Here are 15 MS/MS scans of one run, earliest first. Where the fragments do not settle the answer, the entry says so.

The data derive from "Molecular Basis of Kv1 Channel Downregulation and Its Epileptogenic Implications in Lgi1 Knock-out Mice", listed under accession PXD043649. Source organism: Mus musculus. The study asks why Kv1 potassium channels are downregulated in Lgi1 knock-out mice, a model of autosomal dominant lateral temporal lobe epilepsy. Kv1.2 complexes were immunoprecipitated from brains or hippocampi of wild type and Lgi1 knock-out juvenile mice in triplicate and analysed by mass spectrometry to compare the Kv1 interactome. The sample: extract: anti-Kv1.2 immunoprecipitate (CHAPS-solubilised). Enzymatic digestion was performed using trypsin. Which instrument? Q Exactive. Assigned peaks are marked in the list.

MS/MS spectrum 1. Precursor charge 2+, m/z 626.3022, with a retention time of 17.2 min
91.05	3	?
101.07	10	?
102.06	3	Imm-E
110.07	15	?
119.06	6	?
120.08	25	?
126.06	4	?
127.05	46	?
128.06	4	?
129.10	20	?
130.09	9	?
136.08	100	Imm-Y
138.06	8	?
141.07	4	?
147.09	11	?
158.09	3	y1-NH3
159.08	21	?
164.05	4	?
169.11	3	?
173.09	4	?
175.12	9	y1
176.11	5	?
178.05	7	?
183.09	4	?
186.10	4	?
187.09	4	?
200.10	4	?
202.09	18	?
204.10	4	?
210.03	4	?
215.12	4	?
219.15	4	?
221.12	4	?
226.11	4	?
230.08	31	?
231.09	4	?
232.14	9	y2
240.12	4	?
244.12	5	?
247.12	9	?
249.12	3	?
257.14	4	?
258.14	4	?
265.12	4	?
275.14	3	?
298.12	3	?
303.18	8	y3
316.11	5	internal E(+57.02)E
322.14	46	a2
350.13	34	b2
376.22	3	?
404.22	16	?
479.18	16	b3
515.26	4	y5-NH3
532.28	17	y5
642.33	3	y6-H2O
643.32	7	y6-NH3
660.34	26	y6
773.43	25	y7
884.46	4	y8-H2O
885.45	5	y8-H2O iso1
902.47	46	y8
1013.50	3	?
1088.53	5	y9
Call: YE(+57.02)ELQQTAGR
Chance of being right: 55%
Other possibilities: (+57.02)-YEELQQTAGR - 15%; something else - 30%

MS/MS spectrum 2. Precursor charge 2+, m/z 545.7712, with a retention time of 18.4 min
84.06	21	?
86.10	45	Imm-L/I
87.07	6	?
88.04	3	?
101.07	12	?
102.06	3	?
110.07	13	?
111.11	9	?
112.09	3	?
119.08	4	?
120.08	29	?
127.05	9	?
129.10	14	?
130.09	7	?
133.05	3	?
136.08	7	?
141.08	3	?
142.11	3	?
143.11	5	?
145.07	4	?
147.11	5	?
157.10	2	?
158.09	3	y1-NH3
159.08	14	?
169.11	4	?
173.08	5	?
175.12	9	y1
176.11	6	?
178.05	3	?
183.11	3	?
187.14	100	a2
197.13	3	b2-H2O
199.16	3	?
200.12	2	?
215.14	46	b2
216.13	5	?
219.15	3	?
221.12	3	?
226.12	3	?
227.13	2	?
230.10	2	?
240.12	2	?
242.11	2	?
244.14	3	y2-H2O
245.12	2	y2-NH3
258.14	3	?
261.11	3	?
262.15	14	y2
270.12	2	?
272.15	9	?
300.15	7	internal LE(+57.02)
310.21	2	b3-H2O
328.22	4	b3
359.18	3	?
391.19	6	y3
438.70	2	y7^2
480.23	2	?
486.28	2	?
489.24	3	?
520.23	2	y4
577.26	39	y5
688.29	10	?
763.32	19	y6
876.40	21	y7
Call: TLLE(+57.02)GEESR
Chance of being right: 75%
Other possibilities: something else - 25%

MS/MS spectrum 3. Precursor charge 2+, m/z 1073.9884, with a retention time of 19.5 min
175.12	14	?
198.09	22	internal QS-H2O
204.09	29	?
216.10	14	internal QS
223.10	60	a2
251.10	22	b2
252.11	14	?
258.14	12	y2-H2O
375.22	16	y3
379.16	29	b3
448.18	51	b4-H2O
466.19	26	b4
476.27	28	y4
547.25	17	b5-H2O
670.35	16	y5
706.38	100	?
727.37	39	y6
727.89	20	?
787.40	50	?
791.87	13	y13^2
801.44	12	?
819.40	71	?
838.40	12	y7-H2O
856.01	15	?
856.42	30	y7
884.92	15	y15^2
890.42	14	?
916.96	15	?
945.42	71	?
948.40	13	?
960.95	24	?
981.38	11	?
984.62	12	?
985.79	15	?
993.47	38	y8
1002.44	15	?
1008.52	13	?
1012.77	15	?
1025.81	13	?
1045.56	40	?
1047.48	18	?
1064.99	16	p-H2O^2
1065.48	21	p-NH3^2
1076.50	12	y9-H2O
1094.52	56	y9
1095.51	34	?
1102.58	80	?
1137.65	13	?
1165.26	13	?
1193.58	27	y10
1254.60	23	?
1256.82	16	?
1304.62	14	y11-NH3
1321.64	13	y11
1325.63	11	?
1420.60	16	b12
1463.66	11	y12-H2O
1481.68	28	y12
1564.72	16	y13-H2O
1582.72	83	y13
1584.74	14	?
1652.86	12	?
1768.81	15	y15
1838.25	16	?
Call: SYQSVTC(+57.02)QVTHEGH(+57.02)TVEK
Chance of being right: 80%
Other possibilities: SYQSVTC(+57.02)QVTHE(+57.02)GHTVEK - 10%

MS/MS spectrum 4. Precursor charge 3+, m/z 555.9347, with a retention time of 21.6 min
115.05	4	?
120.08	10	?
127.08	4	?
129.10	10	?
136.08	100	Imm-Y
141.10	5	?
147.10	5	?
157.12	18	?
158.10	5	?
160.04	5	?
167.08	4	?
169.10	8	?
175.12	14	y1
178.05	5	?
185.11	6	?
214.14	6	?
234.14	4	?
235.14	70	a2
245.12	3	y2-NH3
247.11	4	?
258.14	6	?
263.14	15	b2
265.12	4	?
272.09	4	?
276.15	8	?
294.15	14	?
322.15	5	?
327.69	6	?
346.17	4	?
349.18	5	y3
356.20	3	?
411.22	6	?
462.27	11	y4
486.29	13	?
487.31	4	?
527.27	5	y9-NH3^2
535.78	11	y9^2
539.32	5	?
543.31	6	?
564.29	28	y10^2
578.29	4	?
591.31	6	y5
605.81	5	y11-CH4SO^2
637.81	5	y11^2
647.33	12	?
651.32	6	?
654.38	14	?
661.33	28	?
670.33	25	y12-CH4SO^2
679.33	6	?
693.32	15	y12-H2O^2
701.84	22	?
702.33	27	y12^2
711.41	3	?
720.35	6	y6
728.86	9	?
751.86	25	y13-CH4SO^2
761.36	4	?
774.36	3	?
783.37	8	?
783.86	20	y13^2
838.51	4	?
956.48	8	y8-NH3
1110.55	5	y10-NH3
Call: VYT(+27.99)M(+15.99)GPPREELSSR
Chance of being right: 90%
Elemental formula: C70H112N20O25S
Error: -0.3 ppm

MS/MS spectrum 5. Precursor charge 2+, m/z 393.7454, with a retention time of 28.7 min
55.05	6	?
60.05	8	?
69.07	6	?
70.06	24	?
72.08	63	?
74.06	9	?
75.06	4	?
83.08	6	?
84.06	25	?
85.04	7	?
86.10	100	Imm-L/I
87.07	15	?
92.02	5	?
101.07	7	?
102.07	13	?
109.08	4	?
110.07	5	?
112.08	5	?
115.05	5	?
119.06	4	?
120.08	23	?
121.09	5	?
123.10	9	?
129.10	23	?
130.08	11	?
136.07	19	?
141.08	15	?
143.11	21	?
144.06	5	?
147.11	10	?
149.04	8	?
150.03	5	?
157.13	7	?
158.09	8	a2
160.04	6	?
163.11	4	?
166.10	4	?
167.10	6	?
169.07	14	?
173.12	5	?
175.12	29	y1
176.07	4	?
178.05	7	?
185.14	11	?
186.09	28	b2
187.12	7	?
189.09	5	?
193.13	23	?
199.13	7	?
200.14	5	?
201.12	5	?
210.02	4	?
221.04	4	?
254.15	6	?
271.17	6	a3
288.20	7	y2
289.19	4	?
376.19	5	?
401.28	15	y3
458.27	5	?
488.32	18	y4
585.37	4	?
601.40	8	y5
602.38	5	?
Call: ANLSLLR
Chance of being right: 75%
Other possibilities: something else - 25%

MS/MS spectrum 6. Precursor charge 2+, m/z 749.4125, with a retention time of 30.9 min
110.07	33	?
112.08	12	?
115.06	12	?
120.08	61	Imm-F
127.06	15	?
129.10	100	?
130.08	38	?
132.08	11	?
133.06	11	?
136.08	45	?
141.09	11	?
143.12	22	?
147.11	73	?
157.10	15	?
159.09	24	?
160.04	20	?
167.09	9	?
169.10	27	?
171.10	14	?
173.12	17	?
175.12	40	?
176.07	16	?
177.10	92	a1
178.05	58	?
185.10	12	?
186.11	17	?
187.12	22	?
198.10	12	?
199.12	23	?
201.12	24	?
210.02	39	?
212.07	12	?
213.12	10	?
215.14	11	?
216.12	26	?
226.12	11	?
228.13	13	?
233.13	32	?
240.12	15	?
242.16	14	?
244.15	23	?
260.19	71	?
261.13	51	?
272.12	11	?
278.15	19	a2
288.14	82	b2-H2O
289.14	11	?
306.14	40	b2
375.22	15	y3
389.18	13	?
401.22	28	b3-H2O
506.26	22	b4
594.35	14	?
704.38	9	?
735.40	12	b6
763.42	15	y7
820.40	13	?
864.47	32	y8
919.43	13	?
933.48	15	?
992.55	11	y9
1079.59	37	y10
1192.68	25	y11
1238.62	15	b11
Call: (+57.02)-FTISKTSTTVDLK
Chance of being right: 70%
Other possibilities: something else - 30%

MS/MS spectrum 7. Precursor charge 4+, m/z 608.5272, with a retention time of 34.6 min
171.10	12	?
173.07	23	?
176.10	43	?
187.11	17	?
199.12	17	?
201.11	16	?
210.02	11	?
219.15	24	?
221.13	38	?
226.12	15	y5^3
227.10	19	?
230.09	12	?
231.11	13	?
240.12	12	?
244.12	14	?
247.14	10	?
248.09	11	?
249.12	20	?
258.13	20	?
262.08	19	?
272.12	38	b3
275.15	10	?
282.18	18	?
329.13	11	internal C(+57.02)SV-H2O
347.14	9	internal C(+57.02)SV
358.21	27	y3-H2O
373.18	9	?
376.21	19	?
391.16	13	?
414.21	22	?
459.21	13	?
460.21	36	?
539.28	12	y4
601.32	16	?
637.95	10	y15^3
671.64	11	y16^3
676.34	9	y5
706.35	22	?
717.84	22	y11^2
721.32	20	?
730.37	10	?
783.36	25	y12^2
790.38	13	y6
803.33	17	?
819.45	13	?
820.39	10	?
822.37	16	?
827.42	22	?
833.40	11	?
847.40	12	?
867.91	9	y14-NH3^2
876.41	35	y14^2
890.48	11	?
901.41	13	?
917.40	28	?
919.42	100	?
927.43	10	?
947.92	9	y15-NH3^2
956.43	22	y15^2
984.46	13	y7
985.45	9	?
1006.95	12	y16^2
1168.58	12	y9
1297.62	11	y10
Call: GDVFTC(+57.02)SVMHEALH(+57.02)NHYTQK
Chance of being right: 65%
Other possibilities: something else - 35%

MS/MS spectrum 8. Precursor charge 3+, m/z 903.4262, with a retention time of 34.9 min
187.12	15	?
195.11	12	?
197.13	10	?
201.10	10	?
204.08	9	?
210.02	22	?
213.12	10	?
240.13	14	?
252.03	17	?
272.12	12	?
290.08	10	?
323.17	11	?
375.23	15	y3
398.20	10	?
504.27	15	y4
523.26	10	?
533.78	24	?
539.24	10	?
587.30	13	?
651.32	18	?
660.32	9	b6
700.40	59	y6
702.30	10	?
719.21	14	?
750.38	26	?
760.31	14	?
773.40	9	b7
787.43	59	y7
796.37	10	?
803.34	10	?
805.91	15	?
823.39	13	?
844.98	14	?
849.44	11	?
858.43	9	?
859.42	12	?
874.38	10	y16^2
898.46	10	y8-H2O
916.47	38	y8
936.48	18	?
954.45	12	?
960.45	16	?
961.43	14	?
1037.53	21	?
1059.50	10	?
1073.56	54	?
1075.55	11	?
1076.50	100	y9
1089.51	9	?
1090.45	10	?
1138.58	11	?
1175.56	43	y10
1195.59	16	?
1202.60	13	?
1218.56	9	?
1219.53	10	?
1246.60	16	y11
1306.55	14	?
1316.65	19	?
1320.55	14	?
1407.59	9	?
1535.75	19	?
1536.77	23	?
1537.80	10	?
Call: SVKEDTLSTGAEEN(+0.98)AVC(+57.02)ESPVETVR
Chance of being right: 45%
Other possibilities: SVKEDTLSTGAEENAVC(+57.02)ESPVETVR isolated at M+1 - 40%; something else - 15%

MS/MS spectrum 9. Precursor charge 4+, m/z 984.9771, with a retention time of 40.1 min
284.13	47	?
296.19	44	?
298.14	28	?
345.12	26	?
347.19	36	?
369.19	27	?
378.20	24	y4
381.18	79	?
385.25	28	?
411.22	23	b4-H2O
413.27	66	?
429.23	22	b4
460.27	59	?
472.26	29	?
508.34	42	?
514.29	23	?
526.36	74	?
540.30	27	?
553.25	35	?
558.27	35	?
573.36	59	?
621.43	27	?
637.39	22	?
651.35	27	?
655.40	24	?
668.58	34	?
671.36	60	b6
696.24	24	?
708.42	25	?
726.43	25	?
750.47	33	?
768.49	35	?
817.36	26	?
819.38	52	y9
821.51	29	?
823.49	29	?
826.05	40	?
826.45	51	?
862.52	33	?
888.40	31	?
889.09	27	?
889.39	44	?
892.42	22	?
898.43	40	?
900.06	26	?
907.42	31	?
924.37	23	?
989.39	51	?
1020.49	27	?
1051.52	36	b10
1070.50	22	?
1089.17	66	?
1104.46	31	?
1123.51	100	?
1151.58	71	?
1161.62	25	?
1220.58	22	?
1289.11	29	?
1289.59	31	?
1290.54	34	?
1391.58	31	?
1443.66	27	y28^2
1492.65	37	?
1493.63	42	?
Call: LLDSLEPPGEPGPSTSIPENDTVDGREEK(+58.01)PAASDSSGK
Chance of being right: 30%
Other possibilities: something else - 70%

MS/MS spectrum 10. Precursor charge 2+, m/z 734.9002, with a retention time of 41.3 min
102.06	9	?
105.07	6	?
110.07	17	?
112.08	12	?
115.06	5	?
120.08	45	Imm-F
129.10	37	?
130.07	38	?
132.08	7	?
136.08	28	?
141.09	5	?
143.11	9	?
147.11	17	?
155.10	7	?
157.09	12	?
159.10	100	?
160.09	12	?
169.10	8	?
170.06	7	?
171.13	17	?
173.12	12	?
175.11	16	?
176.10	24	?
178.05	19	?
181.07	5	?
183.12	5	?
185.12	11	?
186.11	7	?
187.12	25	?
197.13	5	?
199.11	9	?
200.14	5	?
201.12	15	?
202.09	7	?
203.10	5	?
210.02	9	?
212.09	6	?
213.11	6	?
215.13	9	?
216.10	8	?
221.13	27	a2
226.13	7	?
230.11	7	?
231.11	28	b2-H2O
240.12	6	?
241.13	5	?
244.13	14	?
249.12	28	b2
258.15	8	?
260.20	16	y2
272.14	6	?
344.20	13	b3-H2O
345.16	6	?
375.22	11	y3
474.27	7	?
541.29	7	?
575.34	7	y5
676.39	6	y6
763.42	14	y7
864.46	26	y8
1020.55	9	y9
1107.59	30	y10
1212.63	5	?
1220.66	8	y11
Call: FTISK(+27.99)TSTTVDLK
Chance of being right: 90%
Elemental formula: C65H109N15O23
Error: +2.6 ppm

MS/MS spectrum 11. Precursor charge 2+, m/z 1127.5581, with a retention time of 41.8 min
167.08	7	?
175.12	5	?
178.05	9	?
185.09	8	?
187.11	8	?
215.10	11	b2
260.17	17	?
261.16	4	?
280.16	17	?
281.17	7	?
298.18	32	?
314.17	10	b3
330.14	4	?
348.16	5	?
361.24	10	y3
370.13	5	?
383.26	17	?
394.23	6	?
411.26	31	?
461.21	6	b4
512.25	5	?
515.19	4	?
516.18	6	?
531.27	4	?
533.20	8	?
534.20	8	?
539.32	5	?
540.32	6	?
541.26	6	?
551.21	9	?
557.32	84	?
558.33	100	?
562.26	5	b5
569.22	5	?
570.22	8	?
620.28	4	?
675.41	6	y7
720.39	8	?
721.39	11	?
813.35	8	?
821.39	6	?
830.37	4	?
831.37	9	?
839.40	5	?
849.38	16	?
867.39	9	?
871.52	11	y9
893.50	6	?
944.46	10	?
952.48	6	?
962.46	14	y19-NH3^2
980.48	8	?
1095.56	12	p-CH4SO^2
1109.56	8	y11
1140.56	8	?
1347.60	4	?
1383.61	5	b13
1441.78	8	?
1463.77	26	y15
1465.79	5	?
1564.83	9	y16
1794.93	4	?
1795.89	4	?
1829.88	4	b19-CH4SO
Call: DVVM(+15.99)TQTPASVSEPVGGTVTIK with a sodium ion in place of a proton (+21.982 Da); the site is not settled
Chance of being right: 40%
Other possibilities: something else - 60%

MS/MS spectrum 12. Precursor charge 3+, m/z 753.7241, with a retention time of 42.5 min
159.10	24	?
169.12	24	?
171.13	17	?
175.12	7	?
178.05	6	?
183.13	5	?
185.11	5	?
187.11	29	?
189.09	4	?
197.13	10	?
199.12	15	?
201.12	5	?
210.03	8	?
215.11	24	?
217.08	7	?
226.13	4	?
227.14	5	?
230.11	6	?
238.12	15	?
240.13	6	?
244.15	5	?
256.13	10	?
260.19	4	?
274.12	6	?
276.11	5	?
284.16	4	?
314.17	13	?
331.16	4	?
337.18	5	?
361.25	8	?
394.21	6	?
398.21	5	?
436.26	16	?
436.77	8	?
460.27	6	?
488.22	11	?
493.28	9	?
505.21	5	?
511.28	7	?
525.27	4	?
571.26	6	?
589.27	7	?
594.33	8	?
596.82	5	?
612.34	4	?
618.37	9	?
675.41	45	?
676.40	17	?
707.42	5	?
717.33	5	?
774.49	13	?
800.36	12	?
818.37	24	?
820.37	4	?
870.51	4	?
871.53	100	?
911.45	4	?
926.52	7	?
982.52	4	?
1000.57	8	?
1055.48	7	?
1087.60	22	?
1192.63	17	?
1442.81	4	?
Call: unassigned

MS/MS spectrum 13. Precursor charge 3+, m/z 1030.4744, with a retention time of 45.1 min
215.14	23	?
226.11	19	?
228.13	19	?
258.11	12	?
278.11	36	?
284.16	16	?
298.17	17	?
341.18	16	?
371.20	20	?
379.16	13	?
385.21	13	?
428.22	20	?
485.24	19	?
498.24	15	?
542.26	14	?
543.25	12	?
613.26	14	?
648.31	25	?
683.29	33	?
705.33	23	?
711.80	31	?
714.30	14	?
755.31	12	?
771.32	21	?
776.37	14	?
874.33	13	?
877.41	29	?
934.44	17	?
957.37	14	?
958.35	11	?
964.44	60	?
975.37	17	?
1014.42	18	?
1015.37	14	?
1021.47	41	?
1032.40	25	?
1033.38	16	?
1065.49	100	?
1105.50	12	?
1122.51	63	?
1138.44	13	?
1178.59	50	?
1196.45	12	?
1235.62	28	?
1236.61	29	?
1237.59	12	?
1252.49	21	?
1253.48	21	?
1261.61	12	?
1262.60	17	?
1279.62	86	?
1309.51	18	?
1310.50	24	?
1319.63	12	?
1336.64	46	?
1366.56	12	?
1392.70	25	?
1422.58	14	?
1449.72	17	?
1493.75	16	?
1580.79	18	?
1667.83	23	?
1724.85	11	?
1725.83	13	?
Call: not identified

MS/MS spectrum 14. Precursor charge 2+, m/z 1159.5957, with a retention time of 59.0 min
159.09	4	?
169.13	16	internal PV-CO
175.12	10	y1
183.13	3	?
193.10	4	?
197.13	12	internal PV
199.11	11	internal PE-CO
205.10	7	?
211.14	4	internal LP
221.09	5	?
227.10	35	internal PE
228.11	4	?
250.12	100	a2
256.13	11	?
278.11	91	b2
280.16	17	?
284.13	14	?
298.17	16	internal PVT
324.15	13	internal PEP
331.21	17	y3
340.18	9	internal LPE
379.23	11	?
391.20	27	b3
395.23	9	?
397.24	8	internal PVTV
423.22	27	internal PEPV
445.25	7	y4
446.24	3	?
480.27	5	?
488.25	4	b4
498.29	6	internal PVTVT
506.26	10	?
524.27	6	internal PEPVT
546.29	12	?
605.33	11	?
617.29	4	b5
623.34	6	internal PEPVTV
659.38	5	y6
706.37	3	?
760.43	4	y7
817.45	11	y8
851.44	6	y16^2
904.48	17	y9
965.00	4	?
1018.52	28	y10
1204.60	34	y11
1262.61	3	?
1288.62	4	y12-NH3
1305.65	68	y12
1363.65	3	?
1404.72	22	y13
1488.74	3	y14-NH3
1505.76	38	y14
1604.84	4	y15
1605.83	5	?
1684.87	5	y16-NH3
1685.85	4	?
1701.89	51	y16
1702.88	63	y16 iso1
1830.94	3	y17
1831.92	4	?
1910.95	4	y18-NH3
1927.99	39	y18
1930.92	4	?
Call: (+57.02)-GYLPEPVTVTWNSGTLTNGVR
Chance of being right: 70%
Other possibilities: something else - 30%

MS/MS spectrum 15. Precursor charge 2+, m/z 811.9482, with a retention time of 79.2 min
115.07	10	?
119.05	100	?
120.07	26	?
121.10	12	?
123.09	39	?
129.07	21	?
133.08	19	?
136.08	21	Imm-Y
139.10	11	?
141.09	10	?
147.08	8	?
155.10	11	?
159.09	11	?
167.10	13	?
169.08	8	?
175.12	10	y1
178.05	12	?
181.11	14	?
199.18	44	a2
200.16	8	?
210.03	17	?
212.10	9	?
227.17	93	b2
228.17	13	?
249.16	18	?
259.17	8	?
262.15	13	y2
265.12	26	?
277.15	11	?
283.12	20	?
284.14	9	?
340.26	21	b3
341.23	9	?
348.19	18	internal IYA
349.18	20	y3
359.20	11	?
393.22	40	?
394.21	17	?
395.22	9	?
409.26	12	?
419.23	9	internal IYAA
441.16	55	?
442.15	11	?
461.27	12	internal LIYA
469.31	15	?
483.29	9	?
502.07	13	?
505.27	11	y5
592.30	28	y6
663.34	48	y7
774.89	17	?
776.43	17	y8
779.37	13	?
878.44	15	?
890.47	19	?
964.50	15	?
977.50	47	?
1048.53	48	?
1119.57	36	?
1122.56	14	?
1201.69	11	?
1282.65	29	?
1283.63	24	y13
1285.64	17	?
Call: LLIYAASDLASGVSSR
Chance of being right: 75%
Other possibilities: something else - 25%